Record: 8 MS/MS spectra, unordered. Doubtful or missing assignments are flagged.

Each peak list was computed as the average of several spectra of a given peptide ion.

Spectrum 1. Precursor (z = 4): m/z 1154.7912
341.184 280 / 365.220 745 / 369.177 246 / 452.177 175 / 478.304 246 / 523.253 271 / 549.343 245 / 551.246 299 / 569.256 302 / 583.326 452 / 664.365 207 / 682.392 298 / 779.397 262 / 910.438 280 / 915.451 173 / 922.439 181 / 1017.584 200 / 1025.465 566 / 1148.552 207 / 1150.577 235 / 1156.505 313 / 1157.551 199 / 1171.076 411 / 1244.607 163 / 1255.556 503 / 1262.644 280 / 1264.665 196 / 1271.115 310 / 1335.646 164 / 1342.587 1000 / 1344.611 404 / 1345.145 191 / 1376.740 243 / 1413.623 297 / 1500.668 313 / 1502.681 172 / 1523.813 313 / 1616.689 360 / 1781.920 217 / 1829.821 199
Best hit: EAPDGVATEMLDEGLVREDLTALDFVTIDSASTEDMDDALFAK (confidence 90%)
Mods: none | Monoisotopic mass: 4615.1357 Da | Intensity explained: 54% | Bonds covered: 14 of 42
Labelled peaks:
  365.220 y3
  478.304 y4
  549.343 y5
  664.365 y6
  779.397 y7
  910.438 y8
  1025.465 y9
  1255.556 y11
  1342.587 y12
  1413.623 y13
  1500.668 y14
  1829.821 y17
  569.256 b6
  1271.115 b24^2
  452.177 b5-H2O
  551.246 b6-H2O
  1148.552 b22-NH3^2
  1335.646 b25-H2O^2
  369.177 int. PDGV

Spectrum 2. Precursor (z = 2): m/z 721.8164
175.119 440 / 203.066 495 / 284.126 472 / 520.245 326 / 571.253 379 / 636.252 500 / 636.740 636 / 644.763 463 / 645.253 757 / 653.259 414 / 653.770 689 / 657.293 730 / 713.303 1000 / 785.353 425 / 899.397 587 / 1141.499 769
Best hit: DSVNQNQHESER (confidence 99%)
Mods: none | Monoisotopic mass: 1441.6182 Da | Intensity explained: 58% | Bonds covered: 6 of 11
Labelled peaks:
  175.119 y1
  657.293 y5
  785.353 y6
  899.397 y7
  1141.499 y9
  571.253 y9^2
  203.066 b2
  284.126 b3-H2O
  713.303 p-NH3^2

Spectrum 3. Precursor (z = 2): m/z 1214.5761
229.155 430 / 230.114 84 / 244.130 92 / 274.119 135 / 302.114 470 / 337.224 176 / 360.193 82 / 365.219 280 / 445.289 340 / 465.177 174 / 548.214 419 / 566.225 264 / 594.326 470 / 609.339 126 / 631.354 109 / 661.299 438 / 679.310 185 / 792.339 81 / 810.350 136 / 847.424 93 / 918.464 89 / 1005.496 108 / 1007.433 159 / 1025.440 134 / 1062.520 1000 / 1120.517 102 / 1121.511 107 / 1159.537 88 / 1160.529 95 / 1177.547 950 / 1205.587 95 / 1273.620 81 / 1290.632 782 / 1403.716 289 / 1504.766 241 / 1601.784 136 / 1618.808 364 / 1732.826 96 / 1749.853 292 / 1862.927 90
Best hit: DWYTLMNTIIN(deam)GSASEADAARK (confidence 99%)
Mods: deamidation on N11 | Monoisotopic mass: 2427.1376 Da | Intensity explained: 81% | Bonds covered: 15 of 21
Labelled peaks:
  445.289 y4
  631.354 y6
  847.424 y8
  918.464 y9
  1005.496 y10
  1062.520 y11
  1177.547 y12
  1290.632 y13
  1403.716 y14
  1504.766 y15
  1618.808 y16
  1749.853 y17
  1862.927 y18
  302.114 b2
  465.177 b3
  566.225 b4
  679.310 b5
  810.350 b6
  1025.440 b8
  1159.537 y12-H2O
  1160.529 y12-NH3
  1601.784 y16-NH3
  1732.826 y17-NH3
  548.214 b4-H2O
  661.299 b5-H2O
  792.339 b6-H2O
  1007.433 b8-H2O
  1120.517 b9-H2O
  274.119 a2
  1121.511 b9-H2O isotope

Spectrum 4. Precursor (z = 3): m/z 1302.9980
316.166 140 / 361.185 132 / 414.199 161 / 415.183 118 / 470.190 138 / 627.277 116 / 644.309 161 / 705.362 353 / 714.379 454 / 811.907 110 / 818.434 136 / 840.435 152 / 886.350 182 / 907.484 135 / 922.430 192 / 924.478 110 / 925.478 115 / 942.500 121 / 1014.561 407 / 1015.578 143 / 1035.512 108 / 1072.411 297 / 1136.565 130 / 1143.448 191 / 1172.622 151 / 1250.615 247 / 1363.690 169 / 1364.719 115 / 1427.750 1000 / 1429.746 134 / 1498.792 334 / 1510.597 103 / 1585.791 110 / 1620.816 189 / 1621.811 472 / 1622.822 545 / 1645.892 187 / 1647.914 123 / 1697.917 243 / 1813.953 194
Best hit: DNALMLSLLEENKLLPDEQYTLLNTLSQQAFGER (confidence 60%)
Labelled peaks:
  361.185 y3
  922.430 y8
  1035.512 y9
  1136.565 y10
  1250.615 y11
  1363.690 y12
  414.199 b4
  1697.917 b15
  840.435 b8-H2O
  1427.750 b25-H2O^2
  316.166 int. ALM
  470.190 int. PDEQ

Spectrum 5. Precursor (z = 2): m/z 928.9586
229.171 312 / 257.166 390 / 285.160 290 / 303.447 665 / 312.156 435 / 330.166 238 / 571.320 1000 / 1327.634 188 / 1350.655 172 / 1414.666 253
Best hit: DTLLSGFEM(ox)YLPGIER (confidence 90%)
Mods: oxidation on M9 | Monoisotopic mass: 1855.9026 Da | Intensity explained: 58% | Bonds covered: 4 of 15
Labelled peaks:
  571.320 y5
  1327.634 y11
  1414.666 y12
  330.166 b3
  1350.655 y12-CH4SO
  312.156 b3-H2O

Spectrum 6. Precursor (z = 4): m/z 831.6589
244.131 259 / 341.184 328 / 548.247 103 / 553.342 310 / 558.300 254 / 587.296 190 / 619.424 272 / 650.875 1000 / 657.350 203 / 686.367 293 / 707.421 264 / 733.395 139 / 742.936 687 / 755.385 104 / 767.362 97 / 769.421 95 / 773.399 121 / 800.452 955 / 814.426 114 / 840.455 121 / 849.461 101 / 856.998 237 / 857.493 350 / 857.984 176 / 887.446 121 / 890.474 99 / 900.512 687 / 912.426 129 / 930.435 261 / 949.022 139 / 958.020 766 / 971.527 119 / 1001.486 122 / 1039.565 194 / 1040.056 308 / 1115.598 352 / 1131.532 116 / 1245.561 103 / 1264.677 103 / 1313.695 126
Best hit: EDPRDAFVSNN(deam)YDSLDALPAGSIVGTSSLRR (confidence 70%); EDPRDAFVSN(deam)NYDSLDALPAGSIVGTSSLRR (confidence 20%)
Positional isomers that this scan does not fully resolve.
Labelled peaks for the first candidate:
  650.875 y13^2
  707.421 y14^2
  742.936 y15^2
  800.452 y16^2
  856.998 y17^2
  900.512 y18^2
  958.020 y19^2
  1039.565 y20^2
  930.435 b8
  1131.532 b10
  857.493 y8-H2O
  949.022 y19-H2O^2
  912.426 b8-H2O
  587.296 int. PRDAF
  686.367 int. PRDAFV
  1040.056 y20^2 isotope

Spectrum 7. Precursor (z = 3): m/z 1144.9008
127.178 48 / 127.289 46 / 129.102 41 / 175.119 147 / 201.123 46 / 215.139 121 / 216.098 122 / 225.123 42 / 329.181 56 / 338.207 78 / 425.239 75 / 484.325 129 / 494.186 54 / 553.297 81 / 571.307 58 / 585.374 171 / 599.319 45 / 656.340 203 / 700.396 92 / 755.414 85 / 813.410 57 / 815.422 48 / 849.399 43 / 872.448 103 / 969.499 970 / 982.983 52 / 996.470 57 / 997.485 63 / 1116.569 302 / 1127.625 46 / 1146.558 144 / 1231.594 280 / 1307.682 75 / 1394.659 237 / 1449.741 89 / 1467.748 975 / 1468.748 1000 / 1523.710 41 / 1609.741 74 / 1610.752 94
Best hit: E(pyro)ELLELVEM(ox)EVRELLSQYDFPGDDTPIVR (confidence 90%)
Mods: cyclisation to pyroglutamate on E1 and oxidation on M9 | Monoisotopic mass: 3431.6807 Da | Intensity explained: 62% | Bonds covered: 13 of 28
Labelled peaks:
  175.119 y1
  484.325 y4
  585.374 y5
  700.396 y6
  815.422 y7
  872.448 y8
  969.499 y9
  1116.569 y10
  1231.594 y11
  1394.659 y12
  1609.741 y14
  982.983 y17^2
  1468.748 b12
  1523.710 b26^2
  201.123 int. LS
  216.098 int. SQ
  329.181 int. LSQ
  494.186 int. SQYD
  1610.752 y14 isotope

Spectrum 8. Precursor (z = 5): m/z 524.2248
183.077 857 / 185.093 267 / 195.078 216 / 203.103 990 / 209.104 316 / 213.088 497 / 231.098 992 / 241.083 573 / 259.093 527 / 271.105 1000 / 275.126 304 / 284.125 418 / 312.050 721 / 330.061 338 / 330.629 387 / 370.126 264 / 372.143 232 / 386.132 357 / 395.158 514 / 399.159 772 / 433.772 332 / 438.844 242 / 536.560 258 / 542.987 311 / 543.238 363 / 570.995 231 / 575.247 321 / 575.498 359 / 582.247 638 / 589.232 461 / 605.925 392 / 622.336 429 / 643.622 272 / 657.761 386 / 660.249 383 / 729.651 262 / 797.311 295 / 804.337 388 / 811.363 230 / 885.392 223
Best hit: EATEEELAHGHVHGAHDHHHDHD (confidence 99%)
Mods: none | Monoisotopic mass: 2616.0875 Da | Intensity explained: 69% | Bonds covered: 11 of 22
Labelled peaks:
  271.105 y2
  386.132 y3
  660.249 y5
  330.629 y5^2
  797.311 y6
  399.159 y6^2
  589.232 y10^2
  657.761 y11^2
  438.844 y11^3
  804.337 y14^2
  536.560 y14^3
  582.247 y15^3
  605.925 y16^3
  643.622 y17^3
  729.651 y19^3
  183.077 b2-H2O
  284.125 b3-H2O
  203.103 int. TE-CO
  209.104 int. AH
  213.088 int. TE-H2O
  231.098 int. TE
  241.083 int. EE-H2O
  259.093 int. EE
  275.126 int. HH

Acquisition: The analysed material came from Escherichia coli. Peptide fragmentation: HCD.